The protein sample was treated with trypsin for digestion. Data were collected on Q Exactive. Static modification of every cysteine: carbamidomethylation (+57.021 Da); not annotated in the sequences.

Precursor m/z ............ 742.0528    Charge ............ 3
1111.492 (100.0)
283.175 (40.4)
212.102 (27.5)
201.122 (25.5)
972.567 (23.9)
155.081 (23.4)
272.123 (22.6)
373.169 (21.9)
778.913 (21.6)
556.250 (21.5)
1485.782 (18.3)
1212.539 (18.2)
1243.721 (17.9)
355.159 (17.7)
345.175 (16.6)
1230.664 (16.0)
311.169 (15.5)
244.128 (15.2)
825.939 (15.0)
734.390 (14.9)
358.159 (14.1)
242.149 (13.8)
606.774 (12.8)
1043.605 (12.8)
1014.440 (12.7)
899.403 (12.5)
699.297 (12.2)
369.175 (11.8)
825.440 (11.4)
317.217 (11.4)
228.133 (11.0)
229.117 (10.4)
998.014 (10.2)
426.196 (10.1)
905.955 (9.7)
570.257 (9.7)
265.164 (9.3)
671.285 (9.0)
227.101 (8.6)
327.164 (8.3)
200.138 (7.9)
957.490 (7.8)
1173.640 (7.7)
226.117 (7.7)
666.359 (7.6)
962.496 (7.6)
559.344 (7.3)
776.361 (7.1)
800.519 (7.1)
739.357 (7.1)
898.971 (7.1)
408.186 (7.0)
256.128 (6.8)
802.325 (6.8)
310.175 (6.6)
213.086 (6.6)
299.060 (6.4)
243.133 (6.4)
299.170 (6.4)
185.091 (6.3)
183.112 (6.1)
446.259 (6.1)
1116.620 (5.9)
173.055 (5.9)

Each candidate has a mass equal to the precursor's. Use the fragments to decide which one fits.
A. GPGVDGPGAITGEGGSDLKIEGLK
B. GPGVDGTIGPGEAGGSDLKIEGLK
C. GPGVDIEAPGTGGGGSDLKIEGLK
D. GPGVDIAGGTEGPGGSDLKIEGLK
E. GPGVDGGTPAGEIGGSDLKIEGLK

C: GPGVDIEAPGTGGGGSDLKIEGLK. b and y ion matches: 10 for A, 10 for B, 16 for C, 10 for D and 10 for E.

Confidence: 98%
Marked peaks: 283.175 = a(4) | 212.102 = b(3) | 155.081 = b(2) | 272.123 = internal GVD | 373.169 = internal GSDL | 778.913 = y(17)^2+ | 1485.782 = y(16) | 355.159 = internal EAPG | 1230.664 = y(13) | 311.169 = b(4) | 734.390 = y(16)-H2O^2+ | 358.159 = internal DIE | 369.175 = internal PGVD | 317.217 = y(3) | 998.014 = y(21)-H2O^2+ | 426.196 = b(5) | 327.164 = internal APGT | 957.490 = y(20)^2+ | 1173.640 = y(12) | 226.117 = internal APG | 666.359 = y(14)^2+ | 559.344 = y(5) | 800.519 = y(7) | 739.357 = b(8) | 408.186 = b(5)-H2O | 256.128 = internal PGT | 446.259 = y(4) | 1116.620 = y(11)